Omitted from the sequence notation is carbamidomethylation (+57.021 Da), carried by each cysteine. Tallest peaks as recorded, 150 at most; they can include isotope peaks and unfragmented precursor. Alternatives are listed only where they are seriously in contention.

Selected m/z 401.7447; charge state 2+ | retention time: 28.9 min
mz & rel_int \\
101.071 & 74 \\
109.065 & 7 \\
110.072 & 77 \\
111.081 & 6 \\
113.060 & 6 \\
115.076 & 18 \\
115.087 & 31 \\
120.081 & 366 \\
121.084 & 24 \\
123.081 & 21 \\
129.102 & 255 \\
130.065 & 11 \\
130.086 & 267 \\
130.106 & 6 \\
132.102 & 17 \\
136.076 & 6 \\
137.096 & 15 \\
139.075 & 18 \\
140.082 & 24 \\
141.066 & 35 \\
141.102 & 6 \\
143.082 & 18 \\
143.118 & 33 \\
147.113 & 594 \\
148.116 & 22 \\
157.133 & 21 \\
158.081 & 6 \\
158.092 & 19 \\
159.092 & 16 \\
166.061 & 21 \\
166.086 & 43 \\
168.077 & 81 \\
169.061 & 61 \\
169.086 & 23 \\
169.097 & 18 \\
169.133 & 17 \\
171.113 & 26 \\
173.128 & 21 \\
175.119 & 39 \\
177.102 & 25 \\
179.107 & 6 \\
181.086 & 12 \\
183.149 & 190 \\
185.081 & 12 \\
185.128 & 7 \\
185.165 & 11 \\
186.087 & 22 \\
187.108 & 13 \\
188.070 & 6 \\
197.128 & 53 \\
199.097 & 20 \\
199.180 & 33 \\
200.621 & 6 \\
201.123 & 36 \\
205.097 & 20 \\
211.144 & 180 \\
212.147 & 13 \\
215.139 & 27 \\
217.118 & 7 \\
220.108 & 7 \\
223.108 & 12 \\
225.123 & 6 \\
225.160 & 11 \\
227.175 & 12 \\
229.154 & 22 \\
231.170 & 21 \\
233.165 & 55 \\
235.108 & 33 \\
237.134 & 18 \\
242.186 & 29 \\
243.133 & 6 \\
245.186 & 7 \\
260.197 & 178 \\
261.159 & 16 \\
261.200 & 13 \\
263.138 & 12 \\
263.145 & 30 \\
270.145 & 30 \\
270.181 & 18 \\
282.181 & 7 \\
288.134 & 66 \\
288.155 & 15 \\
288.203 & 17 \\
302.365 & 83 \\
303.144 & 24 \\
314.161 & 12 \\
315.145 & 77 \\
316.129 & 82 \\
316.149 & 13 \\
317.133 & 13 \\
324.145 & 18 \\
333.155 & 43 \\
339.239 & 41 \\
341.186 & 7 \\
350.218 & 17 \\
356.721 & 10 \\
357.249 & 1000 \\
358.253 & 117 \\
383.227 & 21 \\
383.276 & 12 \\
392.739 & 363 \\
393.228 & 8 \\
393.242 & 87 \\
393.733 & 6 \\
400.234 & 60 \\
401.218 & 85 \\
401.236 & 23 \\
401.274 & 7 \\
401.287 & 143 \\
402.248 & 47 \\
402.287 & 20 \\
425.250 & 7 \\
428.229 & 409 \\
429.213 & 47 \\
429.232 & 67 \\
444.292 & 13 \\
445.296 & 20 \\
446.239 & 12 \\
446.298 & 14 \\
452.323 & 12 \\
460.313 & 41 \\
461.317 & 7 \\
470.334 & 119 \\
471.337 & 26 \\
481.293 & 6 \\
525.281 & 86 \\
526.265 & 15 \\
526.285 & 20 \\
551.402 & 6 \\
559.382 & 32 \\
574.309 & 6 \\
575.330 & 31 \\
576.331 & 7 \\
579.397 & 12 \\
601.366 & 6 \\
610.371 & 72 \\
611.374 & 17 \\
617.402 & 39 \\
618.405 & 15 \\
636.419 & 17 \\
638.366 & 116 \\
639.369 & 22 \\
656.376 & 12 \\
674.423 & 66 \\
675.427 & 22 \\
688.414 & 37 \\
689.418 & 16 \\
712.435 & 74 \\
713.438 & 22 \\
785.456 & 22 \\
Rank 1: QGFLPLK - almost certain, 99%
Modifications: none | Monoisotopic mass: 801.4749 Da | Error: -0.0 ppm | Explained intensity: 71% | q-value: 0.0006 | Precursor neutral mass: 801.475 Da | Stretches of unproven order: none
Peak annotations:
m/z 101.07: a1+
m/z 120.08: imm(F)
m/z 121.08: imm(F) M+1
m/z 129.10: y1-H2O+
m/z 130.09: y1-NH3+
m/z 130.11: y1-H2O+ M+1
m/z 147.11: y1+
m/z 148.12: y1+ M+1
m/z 158.09: a2+
m/z 168.08: b2-H2O+
m/z 169.06: b2-NH3+
m/z 177.10: GF-CO internal
m/z 183.15: LP-CO internal
m/z 186.09: b2+
m/z 205.10: GF internal
m/z 211.14: LP internal
m/z 212.15: LP internal M+1
m/z 233.17: FL-CO internal
m/z 242.19: y2-H2O+
m/z 260.20: y2+
m/z 261.16: FL internal
m/z 261.20: y2+ M+1
m/z 315.15: b3-H2O+
m/z 316.13: b3-NH3+
m/z 316.15: b3-H2O+ M+1
m/z 317.13: b3-NH3+ M+1
m/z 333.16: b3+
m/z 339.24: y3-H2O+
m/z 357.25: y3+
m/z 358.25: y3+ M+1
m/z 392.74: p-H2O++
m/z 393.23: p-NH3++
m/z 393.24: p-H2O++ M+1
m/z 393.73: p-NH3++ M+1
m/z 428.23: b4-H2O+
m/z 429.21: b4-NH3+
m/z 429.23: b4-H2O+ M+1
m/z 446.24: b4+
m/z 452.32: y4-H2O+
m/z 470.33: y4+
m/z 471.34: y4+ M+1
m/z 525.28: b5-H2O+
m/z 526.27: b5-NH3+
m/z 526.29: b5-H2O+ M+1
m/z 617.40: y5+
m/z 618.41: y5+ M+1
m/z 638.37: b6-H2O+
m/z 639.37: b6-H2O+ M+1
m/z 656.38: b6+
m/z 674.42: y6+
m/z 675.43: y6+ M+1

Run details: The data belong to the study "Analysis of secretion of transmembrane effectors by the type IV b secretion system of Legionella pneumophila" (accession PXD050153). The material is from Legionella pneumophila. Protein digestion was performed with trypsin. Instrument: Q Exactive (fragmentation by HCD).